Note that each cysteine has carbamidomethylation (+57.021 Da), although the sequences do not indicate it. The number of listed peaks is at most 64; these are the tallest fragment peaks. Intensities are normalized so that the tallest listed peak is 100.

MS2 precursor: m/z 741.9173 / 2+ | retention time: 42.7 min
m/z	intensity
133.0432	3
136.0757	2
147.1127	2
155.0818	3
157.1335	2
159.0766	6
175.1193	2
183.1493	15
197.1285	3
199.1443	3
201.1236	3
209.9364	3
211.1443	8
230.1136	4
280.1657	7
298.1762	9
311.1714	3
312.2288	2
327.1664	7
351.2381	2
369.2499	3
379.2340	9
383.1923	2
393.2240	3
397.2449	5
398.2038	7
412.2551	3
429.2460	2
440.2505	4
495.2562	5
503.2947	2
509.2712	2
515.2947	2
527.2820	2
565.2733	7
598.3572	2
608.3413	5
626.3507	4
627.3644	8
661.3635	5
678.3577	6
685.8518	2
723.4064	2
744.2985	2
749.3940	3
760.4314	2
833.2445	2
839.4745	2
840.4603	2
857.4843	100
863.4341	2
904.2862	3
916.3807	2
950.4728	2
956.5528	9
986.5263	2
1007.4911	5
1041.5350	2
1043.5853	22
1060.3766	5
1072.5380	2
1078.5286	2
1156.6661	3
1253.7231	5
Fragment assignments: 175.1193 is y1 +R; 503.2947 is y5; 661.3635 is y7 +GT; 760.4314 is y8 +V; 857.4843 is y9 +P; 429.2460 is y9²⁺; 956.5528 is y10 +V; 1043.5853 is y11 +S; 1156.6661 is y12 +I; 1253.7231 is y13 +P; 627.3644 is y13²⁺; 159.0766 is b2 +TG; 230.1136 is b3 +A; 327.1664 is b4 +P; 440.2505 is b5 +I; 527.2820 is b6 +S; 626.3507 is b7 +V; 723.4064 is b8 +P; 839.4745 is y9-H2O; 840.4603 is y9-NH3; 509.2712 is b6-H2O; 608.3413 is b7-H2O; 412.2551 is a5; 598.3572 is a7; 183.1493 is internal PI-CO; 197.1285 is internal VP; 201.1236 is internal IS; 211.1443 is internal PI; 280.1657 is internal PIS-H2O; 298.1762 is internal PIS; 397.2449 is internal PISV
Interpretation: TGAPISVPVGTGTLGR
ID confidence: 99%
Chemical formula: C64H111N19O21 | Theoretical neutral mass: 1481.8202 Da | Precursor mass error: -0.1 ppm | Bonds covered: 10 of 15 | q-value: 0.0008 | Cleavage: one end was not made by the enzyme | Order not shown by the fragments: T1-G2, G10-T11, G12-G15

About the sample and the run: The sample derives from Synechocystis sp. PCC 6803 substr. GT-I. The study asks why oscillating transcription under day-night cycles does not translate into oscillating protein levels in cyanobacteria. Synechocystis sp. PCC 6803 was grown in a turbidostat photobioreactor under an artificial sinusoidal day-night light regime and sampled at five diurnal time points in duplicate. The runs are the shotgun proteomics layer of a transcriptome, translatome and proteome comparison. The digest was prepared with trypsin. Acquired on Q Exactive HF with HCD.